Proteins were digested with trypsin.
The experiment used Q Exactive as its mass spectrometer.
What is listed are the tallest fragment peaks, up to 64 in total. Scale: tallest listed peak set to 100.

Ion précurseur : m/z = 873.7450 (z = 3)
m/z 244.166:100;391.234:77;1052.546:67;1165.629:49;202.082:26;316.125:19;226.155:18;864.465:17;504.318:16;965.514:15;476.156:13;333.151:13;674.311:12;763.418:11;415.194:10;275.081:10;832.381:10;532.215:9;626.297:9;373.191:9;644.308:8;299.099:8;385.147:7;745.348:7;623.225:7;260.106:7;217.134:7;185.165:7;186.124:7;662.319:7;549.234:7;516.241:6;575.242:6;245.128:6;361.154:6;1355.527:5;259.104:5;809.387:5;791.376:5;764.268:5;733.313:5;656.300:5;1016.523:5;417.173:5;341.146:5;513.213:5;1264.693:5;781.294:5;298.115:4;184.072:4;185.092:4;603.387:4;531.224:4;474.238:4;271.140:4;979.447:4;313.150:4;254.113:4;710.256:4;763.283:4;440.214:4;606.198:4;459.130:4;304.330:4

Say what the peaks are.
y(2) 244.166
y(3) 391.234
y(4) 504.318
y(5) 603.387
y(6) 763.418
y(7) 864.465
y(8) 965.514
y(9) 1052.546
y(10) 1165.629
y(11) 1264.693
b(2) 202.082
b(3) 316.125
b(4) 476.156
b(5) 623.225
b(6) 710.256
b(7) 781.294
b(14) 1355.527
y(2)-H2O 226.155
b(2)-H2O 184.072
b(3)-H2O 298.115
b(3)-NH3 299.099
b(4)-NH3 459.130
b(5)-NH3 606.198
b(7)-H2O 763.283
b(7)-NH3 764.268
FP-CO internal 217.134
FP internal 245.128
SGN internal 259.104
C(+57.02)V internal 260.106
GNV internal 271.140
NC(+57.02) internal 275.081
TC(+57.02)V internal 361.154
C(+57.02)VL internal 373.191
TC(+57.02)VL internal 474.238

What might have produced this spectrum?
SNNC(+57.02)FSAGTTGSGNVISTTC(+57.02)VLFPK (0.99)

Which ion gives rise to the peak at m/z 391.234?
For m/z 391.234, the assignment is y(3): the last 3 residues (FPK), charge 1+.

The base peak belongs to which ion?
Peak m/z 244.166 -> y(2): the last 2 residues (PK), charge 1+.